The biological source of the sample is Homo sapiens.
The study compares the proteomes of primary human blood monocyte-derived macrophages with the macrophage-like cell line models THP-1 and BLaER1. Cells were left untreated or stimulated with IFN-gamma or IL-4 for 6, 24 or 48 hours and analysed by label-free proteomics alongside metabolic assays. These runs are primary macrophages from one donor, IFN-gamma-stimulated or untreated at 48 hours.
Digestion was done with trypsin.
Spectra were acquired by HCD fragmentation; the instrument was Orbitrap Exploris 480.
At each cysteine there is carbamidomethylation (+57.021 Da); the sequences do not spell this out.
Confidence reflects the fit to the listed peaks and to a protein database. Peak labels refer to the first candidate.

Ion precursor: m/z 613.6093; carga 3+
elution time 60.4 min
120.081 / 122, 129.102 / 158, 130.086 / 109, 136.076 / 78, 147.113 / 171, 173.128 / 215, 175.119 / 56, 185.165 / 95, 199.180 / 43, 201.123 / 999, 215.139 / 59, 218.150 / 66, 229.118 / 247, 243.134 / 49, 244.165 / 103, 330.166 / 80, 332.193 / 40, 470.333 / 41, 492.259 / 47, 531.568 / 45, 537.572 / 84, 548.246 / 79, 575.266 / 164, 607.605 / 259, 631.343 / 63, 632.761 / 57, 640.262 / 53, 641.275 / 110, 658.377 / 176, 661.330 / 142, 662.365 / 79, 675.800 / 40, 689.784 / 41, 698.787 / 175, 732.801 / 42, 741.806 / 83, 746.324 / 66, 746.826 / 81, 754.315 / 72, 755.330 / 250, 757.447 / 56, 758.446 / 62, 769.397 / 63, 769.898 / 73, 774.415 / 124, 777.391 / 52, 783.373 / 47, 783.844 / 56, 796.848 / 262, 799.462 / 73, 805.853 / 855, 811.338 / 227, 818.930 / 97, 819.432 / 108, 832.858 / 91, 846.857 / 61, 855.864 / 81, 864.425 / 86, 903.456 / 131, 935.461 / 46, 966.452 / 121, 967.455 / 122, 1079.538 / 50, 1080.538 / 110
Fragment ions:
129.102: y1-H2O
130.086: y1-NH3
136.076: imm Y
147.113: y1
201.123: a2
215.139: internal-LT
218.150: y2
229.118: b2
330.166: b3
332.193: y3
537.572: y14³⁺
575.266: y15³⁺
607.605: p-H2O³⁺
631.343: y6
689.784: y12-H2O²⁺
698.787: y12²⁺
746.324: y13-H2O²⁺
746.826: y13-H2O²⁺+i
755.330: y13²⁺
796.848: y14-H2O²⁺
805.853: y14²⁺
Proposed peptides:
1. DLTLDQAYSYAVENAK with a calcium ion in place of two protons (+37.947 Da) (unlocalised) 40%